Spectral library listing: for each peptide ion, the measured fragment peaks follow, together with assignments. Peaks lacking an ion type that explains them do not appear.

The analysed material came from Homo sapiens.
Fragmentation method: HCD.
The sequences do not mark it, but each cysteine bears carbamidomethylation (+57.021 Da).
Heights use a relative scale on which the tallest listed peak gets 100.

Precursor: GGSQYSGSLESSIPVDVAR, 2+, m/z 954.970
101.072 ... 2.3 Q immonium
115.051 ... 3.0 b(2)
136.076 ... 3.7 Y immonium
175.119 ... 9.0 y(1)
184.072 ... 3.2 b(3)-H2O
198.088 ... 5.8 int SQ-H2O
202.083 ... 3.9 b(3)
216.098 ... 8.2 int SQ
246.156 ... 7.7 y(2)
312.131 ... 11.7 b(4)-H2O
330.141 ... 7.0 b(4)
345.225 ... 19.5 y(3)
361.151 ... 2.0 int SQY-H2O
379.161 ... 1.9 int SQY
460.252 ... 7.2 y(4)
465.210 ... 5.5 a(5)
475.194 ... 3.8 b(5)-H2O
476.176 ... 4.2 b(5)-NH3
493.205 ... 7.5 b(5)
559.322 ... 2.2 y(5)
562.226 ... 4.2 b(6)-H2O
563.216 ... 1.8 b(6)-NH3
580.237 ... 4.6 b(6)
619.250 ... 2.2 b(7)-H2O
639.348 ... 2.4 y(6)-NH3
656.373 ... 100.0 y(6)
706.277 ... 3.5 b(8)-H2O
724.291 ... 2.7 b(8)
769.457 ... 8.6 y(7)
819.364 ... 3.7 b(9)-H2O
837.373 ... 2.4 b(9)
856.489 ... 12.9 y(8)
943.522 ... 31.1 y(9)
948.403 ... 2.7 b(10)-H2O
966.416 ... 2.7 b(10)
1054.554 ... 2.7 y(10)-H2O
1072.565 ... 28.4 y(10)
1185.649 ... 16.1 y(11)
1235.548 ... 2.0 b(13)-H2O
1272.682 ... 10.2 y(12)
1329.703 ... 23.1 y(13)
1398.723 ... 3.1 y(14)-H2O
1416.734 ... 29.7 y(14)
1579.798 ... 10.1 y(15)
Probability: 99%

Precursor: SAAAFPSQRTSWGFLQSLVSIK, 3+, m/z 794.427
101.071 ... 4.4 Q immonium
115.087 ... 2.5 int AA-CO
120.081 ... 70.3 F immonium
129.103 ... 18.4 y(1)-H2O
130.087 ... 10.2 y(1)-NH3
131.082 ... 59.1 a(2)
143.082 ... 7.4 int AA
147.113 ... 24.0 y(1)
159.077 ... 93.3 b(2)
159.092 ... 12.4 W immonium
173.129 ... 3.0 int SL-CO
185.092 ... 27.0 int PS
191.118 ... 7.9 int AF-CO
201.123 ... 2.8 int SL
212.103 ... 8.0 b(3)-H2O
214.119 ... 2.9 int AAA
217.133 ... 3.1 int FP-CO
219.114 ... 3.5 int AF
230.114 ... 100.0 b(3)
242.150 ... 2.5 int LQ
245.129 ... 4.3 int FP
260.198 ... 11.0 y(2)
273.156 ... 11.3 a(4)
283.140 ... 19.1 b(4)-H2O
290.150 ... 3.6 int AAF
301.151 ... 59.6 b(4)
332.161 ... 13.7 int FPS
347.230 ... 27.9 y(3)
403.199 ... 10.1 int AFPS
420.224 ... 12.0 a(5)
430.209 ... 12.3 b(5)-H2O
446.297 ... 9.0 y(4)
448.221 ... 8.8 b(5)
559.381 ... 3.8 y(5)
646.415 ... 11.4 y(6)
774.471 ... 9.7 y(7)
887.553 ... 4.2 y(8)
1091.641 ... 3.2 y(10)
1092.650 ... 3.7 y(10) iso1
Probability: 99%

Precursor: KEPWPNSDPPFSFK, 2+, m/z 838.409
102.055 ... 2.8 E immonium
120.081 ... 15.3 F immonium
129.102 ... 35.1 y(1)-H2O
130.086 ... 6.8 y(1)-NH3
147.112 ... 9.9 y(1)
159.091 ... 12.9 W immonium
212.102 ... 3.9 int PN
213.086 ... 3.0 int DP
240.134 ... 11.4 b(2)-H2O
256.144 ... 26.1 int PW-CO
258.144 ... 8.2 b(2)
284.139 ... 40.8 int PW
294.180 ... 6.5 y(2)
299.135 ... 2.6 int PNS
355.198 ... 1.4 b(3)
381.213 ... 6.7 y(3)
414.161 ... 18.2 int PNSD
429.211 ... 3.2 int PPFS
513.280 ... 2.8 a(4)
526.247 ... 2.4 b(9)²⁺
541.274 ... 9.3 b(4)
559.764 ... 2.6 y(10)-NH3²⁺
568.277 ... 8.9 y(10)²⁺
625.336 ... 6.8 y(5)
661.311 ... 3.0 y(11)²⁺
697.293 ... 8.8 int PWPNSD
704.377 ... 7.7 y(6)-H2O
709.839 ... 3.2 y(12)²⁺
710.344 ... 4.8 y(12)²⁺ iso1
722.385 ... 100.0 y(6)
924.439 ... 3.0 y(8)
937.410 ... 2.4 b(8)-NH3
954.427 ... 16.2 b(8)
1038.478 ... 3.8 y(9)
1135.540 ... 40.1 y(10)
1321.605 ... 2.7 y(11)
1418.684 ... 4.6 y(12)
Probability: 99%